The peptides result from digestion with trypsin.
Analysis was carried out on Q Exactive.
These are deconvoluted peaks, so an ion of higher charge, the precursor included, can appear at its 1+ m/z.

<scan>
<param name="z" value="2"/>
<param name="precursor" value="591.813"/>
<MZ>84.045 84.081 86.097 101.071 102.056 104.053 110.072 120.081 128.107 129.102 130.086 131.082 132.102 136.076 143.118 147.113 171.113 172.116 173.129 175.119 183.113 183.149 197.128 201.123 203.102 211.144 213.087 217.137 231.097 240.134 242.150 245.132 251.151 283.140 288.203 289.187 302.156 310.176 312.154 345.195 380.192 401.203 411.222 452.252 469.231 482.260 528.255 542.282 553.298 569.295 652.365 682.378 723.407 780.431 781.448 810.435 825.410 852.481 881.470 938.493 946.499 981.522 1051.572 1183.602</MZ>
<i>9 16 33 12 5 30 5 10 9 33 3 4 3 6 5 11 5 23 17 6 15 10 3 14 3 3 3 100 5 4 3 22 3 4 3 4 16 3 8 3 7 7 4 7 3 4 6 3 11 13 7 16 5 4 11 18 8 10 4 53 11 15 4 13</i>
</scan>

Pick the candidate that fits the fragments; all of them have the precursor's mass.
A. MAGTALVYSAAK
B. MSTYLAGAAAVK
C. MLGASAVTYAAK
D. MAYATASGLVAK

Answer: C

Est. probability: 99%
Fragment ions: a2 at 217.137; y10 at 938.493; imm L/I at 86.097; y1-H2O at 129.102; imm M at 104.053; b2 at 245.132; y8 at 810.435; imm K-NH3 at 84.081; b3 at 302.156; y2-NH3 at 201.123; y5 at 553.298; y1 at 147.113; y4 at 452.252; y6 at 652.365; imm Y at 136.076; LG internal at 171.113; y7 at 723.407; LG-CO internal at 143.118; y11 at 1051.572; y9 at 881.470; y3 at 289.187; y1-NH3 at 130.086; LGA internal at 242.150